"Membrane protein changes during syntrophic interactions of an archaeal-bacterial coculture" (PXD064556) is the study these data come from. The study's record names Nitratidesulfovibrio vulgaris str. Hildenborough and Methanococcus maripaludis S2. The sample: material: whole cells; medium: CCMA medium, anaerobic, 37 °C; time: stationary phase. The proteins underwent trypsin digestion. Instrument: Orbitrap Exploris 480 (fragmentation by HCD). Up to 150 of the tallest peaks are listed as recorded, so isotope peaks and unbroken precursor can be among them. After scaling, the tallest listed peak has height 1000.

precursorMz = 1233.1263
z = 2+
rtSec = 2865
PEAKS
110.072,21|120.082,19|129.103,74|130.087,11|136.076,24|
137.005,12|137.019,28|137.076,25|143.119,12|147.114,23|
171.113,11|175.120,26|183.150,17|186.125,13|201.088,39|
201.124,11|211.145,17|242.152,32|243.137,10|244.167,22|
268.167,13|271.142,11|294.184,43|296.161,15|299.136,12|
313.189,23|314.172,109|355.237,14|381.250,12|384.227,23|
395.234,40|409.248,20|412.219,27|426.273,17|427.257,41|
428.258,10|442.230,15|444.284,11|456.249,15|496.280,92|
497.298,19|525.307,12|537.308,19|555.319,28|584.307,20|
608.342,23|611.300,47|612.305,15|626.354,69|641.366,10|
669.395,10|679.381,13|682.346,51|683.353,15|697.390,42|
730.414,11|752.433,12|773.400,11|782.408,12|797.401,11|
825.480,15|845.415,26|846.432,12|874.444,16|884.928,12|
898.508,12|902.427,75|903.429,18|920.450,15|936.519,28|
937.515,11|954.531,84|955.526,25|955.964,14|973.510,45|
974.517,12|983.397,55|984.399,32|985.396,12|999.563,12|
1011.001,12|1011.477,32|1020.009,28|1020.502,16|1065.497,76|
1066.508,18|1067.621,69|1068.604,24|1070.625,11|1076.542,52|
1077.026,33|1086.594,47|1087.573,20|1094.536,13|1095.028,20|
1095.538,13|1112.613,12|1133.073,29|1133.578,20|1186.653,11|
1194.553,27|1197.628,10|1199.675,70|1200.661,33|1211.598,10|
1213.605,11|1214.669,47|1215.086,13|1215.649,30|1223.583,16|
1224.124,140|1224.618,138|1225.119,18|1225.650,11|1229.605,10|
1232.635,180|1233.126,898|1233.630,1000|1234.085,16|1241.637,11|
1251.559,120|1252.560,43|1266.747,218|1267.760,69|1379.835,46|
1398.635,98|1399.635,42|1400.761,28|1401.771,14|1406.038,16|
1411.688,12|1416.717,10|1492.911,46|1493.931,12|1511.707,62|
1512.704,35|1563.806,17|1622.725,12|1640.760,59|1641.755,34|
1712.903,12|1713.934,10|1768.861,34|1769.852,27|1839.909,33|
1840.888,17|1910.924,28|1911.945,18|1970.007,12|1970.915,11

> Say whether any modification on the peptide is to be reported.
No reportable modification.

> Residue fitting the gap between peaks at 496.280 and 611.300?
Gap 115.020: aspartate (D), residue mass 115.027.

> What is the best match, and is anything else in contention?
EALLQAAKELFGEYGYADTTFK (0.99)

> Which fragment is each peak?
Imm-F 120.082, y1-H2O+ 129.103, y1-NH3+ 130.087, Imm-Y 136.076, y1+ 147.114, b2+ 201.088, internal LQ 242.152, internal EL 243.137, internal QAA 271.142, y2+ 294.184, b3-H2O+ 296.161, internal LQA 313.189, b3+ 314.172, internal LLQ 355.237, internal LQAA 384.227, y3+ 395.234, b4-H2O+ 409.248, internal ALLQ 426.273, b4+ 427.257, b4+ 13C 428.258, y4+ 496.280, b5-H2O+ 537.308, b5+ 555.319, b6-H2O+ 608.342, y5+ 611.300, y5+ 13C 612.305, b6+ 626.354, a7+ 669.395, b7-H2O+ 679.381, y6+ 682.346, y6+ 13C 683.353, b7+ 697.390, b14-H2O++ 773.400, b14++ 782.408, b8+ 825.480, y7+ 845.415, y15++ 884.928, y8+ 902.427, y8+ 13C 903.429, y16++ 920.450, b9-H2O+ 936.519, b9-H2O+ 13C 937.515, b9+ 954.531, b9+ 13C 955.526, y17++ 955.964, y18-H2O++ 1011.001, y18-NH3++ 1011.477, y18++ 1020.009, y18++ 13C 1020.502, y9+ 1065.497, y9+ 13C 1066.508, b10+ 1067.621, y19++ 1076.542, y20++ 1133.073, y20++ 13C 1133.578, y10+ 1194.553, b11+ 1214.669, precursor-H2O++ 1224.124, precursor-H2O++ 13C 1224.618, precursor-H2O++ 13C2 1225.119, precursor++ 1233.126, precursor++ 13C 1233.630, y11+ 1251.559, y11+ 13C 1252.560, y12+ 1398.635, y12+ 13C 1399.635, b13+ 1400.761, b13+ 13C 1401.771, y13+ 1511.707, y13+ 13C 1512.704, b14+ 1563.806, y14-H2O+ 1622.725, y14+ 1640.760, y14+ 13C 1641.755, y15+ 1768.861, y15+ 13C 1769.852, y16+ 1839.909, y17+ 1910.924

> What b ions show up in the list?
b2, b3, b4, b5, b6, b7, b8, b9, b10, b11, b13 and b14.